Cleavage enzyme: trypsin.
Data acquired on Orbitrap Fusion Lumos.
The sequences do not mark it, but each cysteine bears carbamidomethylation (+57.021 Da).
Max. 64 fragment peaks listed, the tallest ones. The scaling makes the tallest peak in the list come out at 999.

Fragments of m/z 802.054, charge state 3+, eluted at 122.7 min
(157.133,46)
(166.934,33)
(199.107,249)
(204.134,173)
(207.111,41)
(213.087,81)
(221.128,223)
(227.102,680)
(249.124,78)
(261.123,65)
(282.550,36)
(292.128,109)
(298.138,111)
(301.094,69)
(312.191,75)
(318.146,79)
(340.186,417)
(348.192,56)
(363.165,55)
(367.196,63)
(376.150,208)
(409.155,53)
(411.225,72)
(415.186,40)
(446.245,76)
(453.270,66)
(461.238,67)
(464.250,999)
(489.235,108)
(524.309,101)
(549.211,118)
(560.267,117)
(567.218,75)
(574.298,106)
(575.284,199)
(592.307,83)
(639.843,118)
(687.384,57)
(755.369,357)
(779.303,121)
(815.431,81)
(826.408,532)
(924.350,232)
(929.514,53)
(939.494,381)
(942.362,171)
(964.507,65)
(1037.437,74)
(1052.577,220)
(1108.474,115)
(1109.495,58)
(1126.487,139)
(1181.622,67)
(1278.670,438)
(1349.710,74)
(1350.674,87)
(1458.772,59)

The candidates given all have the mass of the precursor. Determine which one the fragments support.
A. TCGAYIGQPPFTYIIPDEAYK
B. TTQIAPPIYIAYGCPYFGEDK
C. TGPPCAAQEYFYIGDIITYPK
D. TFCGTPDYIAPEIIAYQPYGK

The answer is D, TFCGTPDYIAPEIIAYQPYGK. For the b and y ions, the match counts are 0 for A, 1 for B, 0 for C and 18 for D.

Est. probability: 99%
Peak annotations:
internal TP: 199.11
y2: 204.13
internal PD: 213.09
a2: 221.13
internal PE: 227.10
b2: 249.12
internal PY: 261.12
internal YQ: 292.13
internal APE: 298.14
internal PYG: 318.15
internal PEI: 340.19
internal YIA: 348.19
internal AYQ: 363.17
y3: 367.20
internal PDY: 376.15
b3: 409.16
internal IAPE: 411.23
internal PEII: 453.27
y4: 464.25
internal PDYI: 489.24
internal PEIIA: 524.31
b5-18: 549.21
internal PDYIA: 560.27
b5: 567.22
y5-17: 575.28
y5: 592.31
y11^2+: 639.84
y6: 755.37
b7: 779.30
y7: 826.41
b8-18: 924.35
y8: 939.49
b8: 942.36
b9-18: 1037.44
y9: 1052.58
b10-18: 1108.47
b10: 1126.49
y10: 1181.62
y11: 1278.67
y12: 1349.71